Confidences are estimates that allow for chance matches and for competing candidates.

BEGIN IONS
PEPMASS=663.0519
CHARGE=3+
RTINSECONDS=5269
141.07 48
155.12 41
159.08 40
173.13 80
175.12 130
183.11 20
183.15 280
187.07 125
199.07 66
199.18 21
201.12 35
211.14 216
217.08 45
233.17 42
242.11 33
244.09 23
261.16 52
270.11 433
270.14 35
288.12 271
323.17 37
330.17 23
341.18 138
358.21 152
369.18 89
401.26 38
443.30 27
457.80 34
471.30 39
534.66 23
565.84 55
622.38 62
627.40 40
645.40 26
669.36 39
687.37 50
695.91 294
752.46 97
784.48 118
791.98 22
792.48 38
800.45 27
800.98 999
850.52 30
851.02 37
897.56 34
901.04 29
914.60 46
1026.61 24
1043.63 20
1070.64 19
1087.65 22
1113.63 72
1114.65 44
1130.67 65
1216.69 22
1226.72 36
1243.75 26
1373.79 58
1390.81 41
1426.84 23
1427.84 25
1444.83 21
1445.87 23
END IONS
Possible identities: {"ADTVPIFLSEIPLLFRR": "secure"}
Modifications: none | Calculated mass: 1986.1302 Da | Precursor error: +1.8 ppm | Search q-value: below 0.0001 | Organism: Dreissena polymorpha | Order taken from the database: A1-D2, P12-R16
Identified fragments: y1 +R (175.12), y6(2+) (401.26), y7 +I (914.60), y7(2+) (457.80), y8 +E (1043.63), y9 +S (1130.67), y9(2+) (565.84), y10 +L (1243.75), y10(2+) (622.38), y11 +F (1390.81), y11(2+) (695.91), y12(2+) +I (752.46), y13(2+) +P (800.98), y14(2+) +V (850.52), y15(2+) +T (901.04), b2 +AD (187.07), b3 +T (288.12), y6-NH3 (784.48), y7-NH3 (897.56), y8-NH3 (1026.61), y9-NH3 (1113.63), y10-NH3 (1226.72), y11-NH3 (1373.79), y13-H2O(2+) (791.98), b3-H2O (270.11), b4-H2O (369.18), a2 (159.08), int(TV-CO) (173.13), int(TV-H2O) (183.11), int(PI-CO) (183.15), int(DT-H2O) (199.07), int(TV) (201.12), int(PI) (211.14), int(DT) (217.08), int(IF-CO) (233.17), int(IF) (261.16), int(PIF) (358.21), int(PIFL) (471.30), int(PLLFR) (627.40), int(PIFLSE) (687.37), y13-H2O(2+) isotope (792.48), y14(2+) isotope (851.02)

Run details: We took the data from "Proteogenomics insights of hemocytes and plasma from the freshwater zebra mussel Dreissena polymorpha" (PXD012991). Material from Dreissena polymorpha was analysed. Enzyme: trypsin. Data acquired on Q Exactive.